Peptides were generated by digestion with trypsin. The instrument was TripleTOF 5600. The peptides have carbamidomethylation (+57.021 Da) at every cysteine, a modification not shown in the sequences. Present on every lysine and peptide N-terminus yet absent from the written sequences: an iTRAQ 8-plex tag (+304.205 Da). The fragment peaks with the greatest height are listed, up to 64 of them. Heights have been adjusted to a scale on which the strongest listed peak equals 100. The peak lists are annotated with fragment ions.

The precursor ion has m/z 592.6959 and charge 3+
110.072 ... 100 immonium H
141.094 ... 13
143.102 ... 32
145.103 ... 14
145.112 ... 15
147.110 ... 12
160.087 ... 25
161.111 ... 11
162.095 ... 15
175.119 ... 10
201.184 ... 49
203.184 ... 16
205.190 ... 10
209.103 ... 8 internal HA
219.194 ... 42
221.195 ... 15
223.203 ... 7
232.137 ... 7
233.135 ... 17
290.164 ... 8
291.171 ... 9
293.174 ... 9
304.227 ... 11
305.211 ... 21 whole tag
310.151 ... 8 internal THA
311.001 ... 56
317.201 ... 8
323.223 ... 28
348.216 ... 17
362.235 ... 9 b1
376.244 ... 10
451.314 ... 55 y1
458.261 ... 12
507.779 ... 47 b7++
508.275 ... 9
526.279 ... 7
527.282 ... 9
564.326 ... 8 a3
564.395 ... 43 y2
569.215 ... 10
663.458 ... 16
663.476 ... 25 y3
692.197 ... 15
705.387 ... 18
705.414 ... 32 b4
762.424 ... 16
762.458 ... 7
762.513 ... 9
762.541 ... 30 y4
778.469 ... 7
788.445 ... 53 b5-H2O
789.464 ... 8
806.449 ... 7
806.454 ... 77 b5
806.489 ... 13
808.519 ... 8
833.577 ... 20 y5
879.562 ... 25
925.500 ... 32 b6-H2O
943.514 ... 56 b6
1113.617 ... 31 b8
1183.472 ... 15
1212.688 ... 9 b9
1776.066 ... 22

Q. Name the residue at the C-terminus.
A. K, that is, lysine.

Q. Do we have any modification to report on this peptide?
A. Nope.

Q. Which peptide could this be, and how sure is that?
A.
#1 GTEITHAVVIK (0.99)

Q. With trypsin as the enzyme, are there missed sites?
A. No.

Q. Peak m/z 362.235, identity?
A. The peak at m/z 362.235 belongs to b1, i.e. the first residue (G), charge 1+.

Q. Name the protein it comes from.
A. Eukaryotic translation initiation factor 3 subunit C (Eif3c, Q8R1B4), residues 319 to 329.